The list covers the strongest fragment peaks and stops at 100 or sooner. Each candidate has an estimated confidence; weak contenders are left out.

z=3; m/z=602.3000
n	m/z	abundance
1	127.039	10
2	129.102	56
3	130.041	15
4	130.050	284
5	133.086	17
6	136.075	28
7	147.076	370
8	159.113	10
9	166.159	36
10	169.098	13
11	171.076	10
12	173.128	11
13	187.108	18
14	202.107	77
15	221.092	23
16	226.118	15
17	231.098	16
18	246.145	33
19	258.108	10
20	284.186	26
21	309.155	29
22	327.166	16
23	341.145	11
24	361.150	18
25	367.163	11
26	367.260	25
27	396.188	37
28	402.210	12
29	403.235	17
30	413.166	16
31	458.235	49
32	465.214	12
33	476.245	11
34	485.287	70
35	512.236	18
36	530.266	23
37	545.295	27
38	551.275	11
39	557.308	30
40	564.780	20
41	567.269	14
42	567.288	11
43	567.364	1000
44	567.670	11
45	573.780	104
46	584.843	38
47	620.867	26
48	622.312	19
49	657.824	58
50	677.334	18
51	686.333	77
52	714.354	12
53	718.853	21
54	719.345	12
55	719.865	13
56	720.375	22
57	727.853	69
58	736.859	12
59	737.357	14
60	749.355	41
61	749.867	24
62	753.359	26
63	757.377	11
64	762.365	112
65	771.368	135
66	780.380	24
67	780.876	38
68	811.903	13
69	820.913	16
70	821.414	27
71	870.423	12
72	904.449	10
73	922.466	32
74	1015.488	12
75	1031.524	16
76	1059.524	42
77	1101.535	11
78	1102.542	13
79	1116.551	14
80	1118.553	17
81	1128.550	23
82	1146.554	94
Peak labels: 147.076 (y1), 246.145 (y2), 458.235 (b4), 557.308 (b5), 720.375 (b6), 821.414 (b7), 922.466 (b8), 1059.524 (b9), 530.266 (b9^2), 1146.554 (b10), 573.780 (b10^2), 622.312 (b11^2), 657.824 (b12^2), 686.333 (b13^2), 736.859 (b14^2), 780.380 (b15^2), 130.050 (y1-17), 402.210 (b7-18^2), 904.449 (b8-18), 1128.550 (b10-18), 564.780 (b10-18^2), 677.334 (b13-18^2), 727.853 (b14-18^2), 771.368 (b15-18^2), 820.913 (b16-18^2), 1031.524 (a9), 1118.553 (a10), 159.113 (int. SV-28), 169.098 (int. PA), 187.108 (int. SV), 226.118 (int. PAG), 327.166 (int. PAGT), 136.075 (Y immonium), 737.357 (b14^2+i), 780.876 (b15^2+i)
Sequence: SRVDVYTTHSPAGTSVQ
Confidence: 0.99
Formula: C76H121N23O28
Monoisotopic mass: 1803.8751 Da
Intensity explained: 46%
Bond coverage: 13 of 16
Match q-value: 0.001
Observed mass: 1803.878 Da
Order taken from the database: S1-D4

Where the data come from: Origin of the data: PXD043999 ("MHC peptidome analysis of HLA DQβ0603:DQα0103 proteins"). Sample origin: Homo sapiens. Sample conditions: material: EBV-transformed B cell line, HLA-DQ peptidome. Keep in mind that nobody digested this sample with a protease before measuring it. Precursors were fragmented using HCD; instrument: Q Exactive.